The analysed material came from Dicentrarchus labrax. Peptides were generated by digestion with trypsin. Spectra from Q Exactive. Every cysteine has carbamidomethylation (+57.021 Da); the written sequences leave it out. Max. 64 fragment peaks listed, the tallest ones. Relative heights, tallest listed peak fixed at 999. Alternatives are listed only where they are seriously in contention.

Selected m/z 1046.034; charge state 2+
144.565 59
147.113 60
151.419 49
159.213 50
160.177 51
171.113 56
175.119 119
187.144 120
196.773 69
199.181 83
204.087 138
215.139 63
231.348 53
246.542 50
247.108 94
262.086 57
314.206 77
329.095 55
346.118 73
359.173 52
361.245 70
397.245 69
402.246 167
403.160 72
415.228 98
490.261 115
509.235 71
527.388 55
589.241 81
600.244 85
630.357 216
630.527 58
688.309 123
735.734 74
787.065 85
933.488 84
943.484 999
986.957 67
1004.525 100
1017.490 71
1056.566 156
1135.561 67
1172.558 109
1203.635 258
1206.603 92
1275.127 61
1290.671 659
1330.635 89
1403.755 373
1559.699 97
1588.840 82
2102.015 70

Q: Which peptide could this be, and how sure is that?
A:
  VAATCNAISFIPTDLDQVR, secure

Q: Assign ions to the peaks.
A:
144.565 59 ?
147.113 60 ?
151.419 49 ?
159.213 50 ?
160.177 51 ?
171.113 56 b2
175.119 119 y1
187.144 120 ?
196.773 69 ?
199.181 83 ?
204.087 138 ?
215.139 63 ?
231.348 53 ?
246.542 50 ?
247.108 94 ?
262.086 57 internal TC
314.206 77 ?
329.095 55 ?
346.118 73 internal CNA
359.173 52 ?
361.245 70 ?
397.245 69 ?
402.246 167 y3
403.160 72 ?
415.228 98 ?
490.261 115 ?
509.235 71 ?
527.388 55 ?
589.241 81 ?
600.244 85 b6-NH3
630.357 216 y5
630.527 58 ?
688.309 123 b7
735.734 74 ?
787.065 85 ?
933.488 84 ?
943.484 999 y8
986.957 67 ?
1004.525 100 ?
1017.490 71 b10-H2O
1056.566 156 y9
1135.561 67 ?
1172.558 109 ?
1203.635 258 y10
1206.603 92 ?
1275.127 61 ?
1290.671 659 y11
1330.635 89 ?
1403.755 373 y12
1559.699 97 ?
1588.840 82 y14
2102.015 70 ?

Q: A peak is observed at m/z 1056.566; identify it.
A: Assignment for m/z 1056.566: y9, i.e. the last 9 residues (IPTDLDQVR), charge 1+.

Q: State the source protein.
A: Eukaryotic translation initiation factor 3 subunit M (EIF3M, A0A8P4KPK7), residues 150 to 168.

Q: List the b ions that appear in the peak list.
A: b2 and b7.

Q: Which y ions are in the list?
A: y1, y3, y5, y8, y9, y10, y11, y12 and y14.